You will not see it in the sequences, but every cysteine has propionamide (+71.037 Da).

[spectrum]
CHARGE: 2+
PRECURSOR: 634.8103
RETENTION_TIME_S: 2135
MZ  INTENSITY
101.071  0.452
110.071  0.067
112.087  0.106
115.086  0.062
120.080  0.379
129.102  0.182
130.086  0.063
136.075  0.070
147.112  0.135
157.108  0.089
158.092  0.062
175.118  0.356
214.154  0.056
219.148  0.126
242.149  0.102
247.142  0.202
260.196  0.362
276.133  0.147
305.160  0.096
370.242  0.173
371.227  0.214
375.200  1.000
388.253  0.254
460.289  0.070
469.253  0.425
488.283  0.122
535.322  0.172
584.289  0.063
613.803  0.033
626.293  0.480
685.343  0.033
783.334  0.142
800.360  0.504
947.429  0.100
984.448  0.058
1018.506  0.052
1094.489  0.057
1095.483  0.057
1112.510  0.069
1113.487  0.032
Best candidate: RQNGQTDFFR
Estimated confidence: 99%
Modifications: none | Formula: C54H81N19O17 | Theoretical neutral mass: 1267.6058 Da | Cleavages seen: 6 of 9 | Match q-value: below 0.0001 | From protein: Tenascin-R (TNR, Q92752) | Precursor neutral mass: 1267.606 Da
Peak identities:
101.071 Q immonium
112.087 R-NH3 immonium
120.080 F immonium
157.108 y1-H2O+
158.092 y1-NH3+
175.118 y1+
305.160 y2-NH3+
469.253 y3+
584.289 b5+
626.293 parent-NH3++
783.334 b7-NH3+
800.360 b7+
947.429 b8+
984.448 y8+
1094.489 b9+
1095.483 y9-NH3+
1112.510 y9+

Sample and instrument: Taxonomy: Homo sapiens. Conditions of this sample: material: brain tissue, Brodmann area 39; extract: sarkosyl-insoluble fraction; clinical group: corticobasal degeneration. The protease used was trypsin. Setup: Q Exactive HF, HCD.